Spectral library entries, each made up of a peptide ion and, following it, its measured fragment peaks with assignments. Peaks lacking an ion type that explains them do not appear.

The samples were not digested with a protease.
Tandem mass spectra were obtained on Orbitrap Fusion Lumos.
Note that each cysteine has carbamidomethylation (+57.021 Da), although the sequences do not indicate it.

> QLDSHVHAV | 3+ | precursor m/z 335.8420
110.07 100 Imm-H
118.09 23 y1+
189.12 21 y2+
217.12 8 y6+++
225.12 8 b2-NH3+
308.17 9 y3-H2O+
322.11 10 internal DSH-H2O
326.18 27 y3+
339.17 11 b3-H2O+
340.12 31 internal DSH
400.20 5 b7-H2O++
425.25 9 y4+
426.20 8 b4-H2O+
439.19 28 internal DSHV
461.22 9 internal SHVH
562.31 21 y5+
563.26 23 b5-H2O+
564.24 25 b5-NH3+
649.34 18 y6+
662.32 13 b6-H2O+
663.31 9 b6-NH3+
764.36 18 y7+
Probability: 0.99

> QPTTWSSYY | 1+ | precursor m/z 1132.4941
159.09 4 Imm-W
226.12 2 b2+
327.17 2 b3+
345.14 2 y2+
375.16 2 internal TWS
410.20 2 b4-H2O+
411.19 19 b4-NH3+
428.21 4 b4+
586.29 3 a5+
596.28 6 b5-H2O+
597.27 21 b5-NH3+
614.29 5 b5+
683.31 4 b6-H2O+
684.30 14 b6-NH3+
701.32 5 b6+
705.28 3 y5+
770.34 5 b7-H2O+
788.35 4 b7+
806.33 2 y6+
933.41 8 b8-H2O+
951.41 7 b8+
1004.43 3 y8+
1114.48 100 precursor-H2O+
Probability: 0.99

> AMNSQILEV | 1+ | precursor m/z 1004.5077
101.07 20 Imm-Q
104.05 9 Imm-M
175.09 45 a2+
203.08 56 b2+
229.12 21 y2-H2O+
247.13 9 y2+
312.13 30 internal NSQ-H2O
317.13 71 b3+
329.18 38 internal SQI
330.14 100 internal NSQ
333.12 15 internal MNS
376.16 14 a4+
386.15 42 b4-H2O+
404.16 75 b4+
443.22 35 internal NSQI
461.18 14 internal MNSQ
514.20 36 b5-H2O+
515.19 46 b5-NH3+
532.22 40 b5+
628.27 24 b6-NH3+
645.30 54 b6+
Probability: 0.99